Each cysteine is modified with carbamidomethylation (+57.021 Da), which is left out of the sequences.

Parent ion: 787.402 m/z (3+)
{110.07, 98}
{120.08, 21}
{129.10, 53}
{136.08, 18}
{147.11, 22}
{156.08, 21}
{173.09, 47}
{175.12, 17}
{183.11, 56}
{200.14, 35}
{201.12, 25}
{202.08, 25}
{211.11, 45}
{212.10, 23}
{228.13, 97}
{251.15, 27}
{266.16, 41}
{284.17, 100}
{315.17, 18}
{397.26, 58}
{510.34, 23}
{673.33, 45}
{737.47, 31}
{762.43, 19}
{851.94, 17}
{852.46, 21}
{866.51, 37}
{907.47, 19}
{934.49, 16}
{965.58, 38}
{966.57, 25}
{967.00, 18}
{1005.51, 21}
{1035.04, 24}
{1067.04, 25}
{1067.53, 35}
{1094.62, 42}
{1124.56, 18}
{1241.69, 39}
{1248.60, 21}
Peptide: LNSNTQGEM[Oxidation]KFEVENLILHK
Probability: 99%
Close rivals: nothing close
Formula: C102H166N28O34S | Protein: Urokinase-type plasminogen activator (PLAU, P00749) | Precursor neutral mass: 2359.184 Da | Order taken from the database: L1-N2, N4-Q6, G7-K10, N15-L16
Fragment matches:
- y1 +K, 147.11
- y2 +H, 284.17
- y3 +L, 397.26
- y4 +I, 510.34
- y6 +NL, 737.47
- y7 +E, 866.51
- y8 +V, 965.58
- y9 +E, 1094.62
- y10 +F, 1241.69
- y14^2, 851.94
- y18^2, 1067.04
- b2 +LN, 228.13
- b3 +S, 315.17
- y1-H2O, 129.10
- y2-H2O, 266.16
- y15-NH3^2, 907.47
- y18-CH4SO^2, 1035.04
- b2-NH3, 211.11
- a2, 200.14
- internal NS, 202.08
- internal LH, 251.15
- immonium H, 110.07
- immonium F, 120.08

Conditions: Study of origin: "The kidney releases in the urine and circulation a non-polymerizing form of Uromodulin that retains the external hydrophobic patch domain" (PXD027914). The sample was prepared from Homo sapiens. Experimental condition: material: urine; method: Orbitrap Exploris 480, FAIMS 3 compensation voltages, 180 min gradient. Digestion enzyme: trypsin. The fragmentation method was HCD.